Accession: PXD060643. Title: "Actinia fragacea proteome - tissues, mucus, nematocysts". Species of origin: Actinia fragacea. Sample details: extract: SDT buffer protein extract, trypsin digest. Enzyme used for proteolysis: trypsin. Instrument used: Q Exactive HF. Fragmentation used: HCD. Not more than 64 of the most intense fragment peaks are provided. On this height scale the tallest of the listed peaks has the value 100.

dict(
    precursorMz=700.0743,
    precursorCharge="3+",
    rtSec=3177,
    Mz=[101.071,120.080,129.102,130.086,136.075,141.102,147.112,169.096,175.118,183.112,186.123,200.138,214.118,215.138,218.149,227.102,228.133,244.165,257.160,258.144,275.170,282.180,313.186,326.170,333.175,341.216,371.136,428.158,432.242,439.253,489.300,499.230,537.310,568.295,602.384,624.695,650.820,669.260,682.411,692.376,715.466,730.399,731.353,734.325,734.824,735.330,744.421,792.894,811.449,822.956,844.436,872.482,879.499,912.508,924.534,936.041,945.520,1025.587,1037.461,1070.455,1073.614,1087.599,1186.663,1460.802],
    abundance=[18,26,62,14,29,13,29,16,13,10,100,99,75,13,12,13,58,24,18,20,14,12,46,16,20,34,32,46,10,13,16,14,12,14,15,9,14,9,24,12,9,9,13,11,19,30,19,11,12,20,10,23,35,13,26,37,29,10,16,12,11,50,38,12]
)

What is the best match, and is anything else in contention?
1) NLILK(cam)SDALKDDIITLQK (0.90)

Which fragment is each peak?
a2 at 200.138 | y1-H2O at 129.102 | b2 at 228.133 | y16(2+) at 936.041 | y15(2+) at 879.499 | b3 at 341.216 | y1 at 147.112 | y8 at 945.520 | y2-NH3 at 258.144 | y14(2+) at 822.956 | y2-H2O at 257.160 | Imm-Q at 101.071 | y4 at 489.300 | y5 at 602.384 | y2 at 275.170 | y1-NH3 at 130.086 | b8 at 912.508 | y9(2+) at 537.310 | b12(2+) at 692.376 | y9 at 1073.614 | b9 at 1025.587 | y13(2+) at 730.399 | y6 at 715.466

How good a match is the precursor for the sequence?
Using the theoretical m/z of 700.0754, one obtains an error of -1.6 ppm.

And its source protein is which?
Major antigen-like (LOC116302485, A0A6P8ILG1, Actinia tenebrosa), residues 2592 to 2609.

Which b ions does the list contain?
b2, b3, b8, b9 and b12.

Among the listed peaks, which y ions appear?
y1, y2, y4, y5, y6, y8, y9, y13, y14, y15 and y16.